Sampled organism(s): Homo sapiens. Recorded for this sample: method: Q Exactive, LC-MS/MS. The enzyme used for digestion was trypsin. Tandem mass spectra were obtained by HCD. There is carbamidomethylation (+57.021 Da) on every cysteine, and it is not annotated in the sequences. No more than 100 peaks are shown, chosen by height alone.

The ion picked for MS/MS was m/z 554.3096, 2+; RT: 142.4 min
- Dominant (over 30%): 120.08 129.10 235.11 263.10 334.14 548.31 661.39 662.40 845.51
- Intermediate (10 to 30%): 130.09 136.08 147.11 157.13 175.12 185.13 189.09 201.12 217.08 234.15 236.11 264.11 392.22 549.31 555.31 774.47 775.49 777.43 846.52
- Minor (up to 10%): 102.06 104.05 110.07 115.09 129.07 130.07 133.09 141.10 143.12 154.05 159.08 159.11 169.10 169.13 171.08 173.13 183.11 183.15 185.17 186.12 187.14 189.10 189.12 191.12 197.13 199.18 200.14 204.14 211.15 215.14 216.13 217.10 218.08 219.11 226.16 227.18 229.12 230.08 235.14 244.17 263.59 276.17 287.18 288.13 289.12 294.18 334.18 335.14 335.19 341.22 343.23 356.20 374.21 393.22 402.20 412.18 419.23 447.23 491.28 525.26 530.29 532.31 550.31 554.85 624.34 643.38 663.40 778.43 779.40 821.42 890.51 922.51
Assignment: N(+0.98)FALLGVGTSK (prob. 99%)
PTMs: deamidation on N1
Theoretical neutral mass: 1106.5972 Da
Error: +6.7 ppm
Source protein: Ubiquitin-like modifier-activating enzyme 6 (UBA6, A0AVT1)
Assigned peaks: 147.11 [y1+]; 234.15 [y2+]; 335.19 [y3+]; 392.22 [y4+]; 491.28 [y5+]; 548.31 [y6+]; 661.39 [y7+]; 774.47 [y8+]; 845.51 [y9+]; 263.10 [b2+]; 334.14 [b3+]; 447.23 [b4+]; 129.10 [y1-H2O+]; 130.09 [y1-NH3+]; 216.13 [y2-H2O+]; 374.21 [y4-H2O+]; 530.29 [y6-H2O+]; 643.38 [y7-H2O+]; 235.11 [a2+]; 419.23 [a4+]; 157.13 [internal-AL-CO]; 159.08 [internal-GT]; 171.08 [internal-TS-H2O]; 185.13 [internal-AL]; 189.09 [internal-TS]; 191.12 [internal-FA-CO]; 199.18 [internal-LL-CO]; 219.11 [internal-FA]; 227.18 [internal-LL]; 120.08 [immonium F]; 236.11 [a2+ 13C]; 264.11 [b2+ 13C]; 335.14 [b3+ 13C]; 393.22 [y4+ 13C]; 549.31 [y6+ 13C]; 550.31 [y6+ 13C2]; 662.40 [y7+ 13C]; 663.40 [y7+ 13C2]; 846.52 [y9+ 13C]